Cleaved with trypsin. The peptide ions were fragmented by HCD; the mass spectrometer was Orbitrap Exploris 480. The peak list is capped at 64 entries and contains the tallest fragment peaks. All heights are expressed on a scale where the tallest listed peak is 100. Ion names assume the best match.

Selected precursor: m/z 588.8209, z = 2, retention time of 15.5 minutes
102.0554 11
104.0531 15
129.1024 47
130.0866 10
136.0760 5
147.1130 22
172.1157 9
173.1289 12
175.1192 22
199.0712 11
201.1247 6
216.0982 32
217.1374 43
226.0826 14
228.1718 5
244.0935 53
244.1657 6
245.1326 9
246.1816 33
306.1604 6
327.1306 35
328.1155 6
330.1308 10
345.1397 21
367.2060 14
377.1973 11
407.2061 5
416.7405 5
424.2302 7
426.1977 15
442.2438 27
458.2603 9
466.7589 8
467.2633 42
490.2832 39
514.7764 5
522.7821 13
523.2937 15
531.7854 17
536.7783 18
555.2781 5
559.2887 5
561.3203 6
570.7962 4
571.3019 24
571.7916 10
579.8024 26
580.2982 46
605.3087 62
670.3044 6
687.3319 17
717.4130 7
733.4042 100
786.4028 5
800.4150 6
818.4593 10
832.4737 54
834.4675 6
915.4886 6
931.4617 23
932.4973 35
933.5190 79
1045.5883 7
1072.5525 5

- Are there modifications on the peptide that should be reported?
  No, none.

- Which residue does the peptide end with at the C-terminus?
  It is lysine (K).

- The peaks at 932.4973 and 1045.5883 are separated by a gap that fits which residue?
  The gap amounts to 113.0910; the matching residue is leucine or isoleucine (L/I) at residue mass 113.0841.

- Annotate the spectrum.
  147.11 y1 +K; 246.18 y2 +V; 717.41 y6; 818.46 y7 +T; 932.50 y8 +N; 466.76 y8 2+; 1045.59 y9 +L; 523.29 y9 2+; 245.13 b2 +ML; 931.46 b8; 129.10 y1-H2O; 130.09 y1-NH3; 228.17 y2-H2O; 915.49 y8-NH3; 514.78 y9-NH3 2+; 217.14 a2; 579.80 precursor-H2O 2+; 580.30 precursor-NH3 2+; 458.26 internal-TDKI; 104.05 imm. M

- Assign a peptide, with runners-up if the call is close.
    MLNTDKIDVK: secure
Likely co-fragmented peptide: NETVKDLAMR [z=2] - 175.12 y1; 244.09 b2; 306.16 y2; 345.14 b3; 377.20 y3; 490.28 y4; 605.31 y5; 687.33 b6; 733.40 y6; 800.42 b7; 832.47 y7; 933.52 y8